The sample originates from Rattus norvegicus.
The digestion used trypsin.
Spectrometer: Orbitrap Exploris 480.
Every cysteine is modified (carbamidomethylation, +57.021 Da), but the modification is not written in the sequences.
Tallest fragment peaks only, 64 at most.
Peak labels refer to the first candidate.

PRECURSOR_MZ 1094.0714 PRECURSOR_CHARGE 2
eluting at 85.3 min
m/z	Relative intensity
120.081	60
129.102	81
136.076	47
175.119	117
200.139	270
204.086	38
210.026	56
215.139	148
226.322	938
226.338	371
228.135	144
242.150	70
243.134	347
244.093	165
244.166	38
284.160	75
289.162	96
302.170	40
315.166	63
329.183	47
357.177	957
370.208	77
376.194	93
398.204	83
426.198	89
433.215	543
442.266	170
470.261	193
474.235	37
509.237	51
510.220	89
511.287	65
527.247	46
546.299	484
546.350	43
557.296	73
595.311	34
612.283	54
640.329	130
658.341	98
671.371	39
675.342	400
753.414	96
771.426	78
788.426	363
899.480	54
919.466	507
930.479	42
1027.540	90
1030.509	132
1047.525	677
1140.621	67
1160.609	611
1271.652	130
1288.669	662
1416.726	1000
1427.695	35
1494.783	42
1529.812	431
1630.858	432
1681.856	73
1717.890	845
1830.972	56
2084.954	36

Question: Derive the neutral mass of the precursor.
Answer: 2186.128 Da, the result of (m/z minus 1.00728) times 2.

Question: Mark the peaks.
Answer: 175.12 [y1]; 200.14 [internal-NI-CO]; 215.14 [a2]; 228.14 [internal-NI]; 242.15 [internal-LQ]; 243.13 [b2]; 244.09 [internal-EN]; 284.16 [internal-IST-H2O]; 289.16 [y2]; 302.17 [internal-IST]; 315.17 [internal-NIS]; 329.18 [a3]; 357.18 [b3]; 370.21 [internal-LQQ]; 376.19 [y3]; 433.22 [y4]; 442.27 [a4]; 470.26 [b4]; 546.30 [y5]; 557.30 [b5]; 640.33 [b6-H2O]; 658.34 [b6]; 675.34 [y6]; 753.41 [b7-H2O]; 771.43 [b7]; 788.43 [y7]; 899.48 [b8]; 919.47 [y8]; 1027.54 [b9]; 1047.53 [y9]; 1140.62 [b10]; 1160.61 [y10]; 1271.65 [y11-NH3]; 1288.67 [y11]; 1416.73 [y12]; 1529.81 [y13]; 1630.86 [y14]; 1717.89 [y15]; 1830.97 [y16]

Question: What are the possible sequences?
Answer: IENISTLQQLQMLELGSNR
P(correct): 0.99

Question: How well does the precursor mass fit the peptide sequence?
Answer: The deviation from the calculated m/z of 1094.0755 is -3.8 ppm.

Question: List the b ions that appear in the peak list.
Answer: b2, b3, b4, b5, b6, b7, b8, b9 and b10.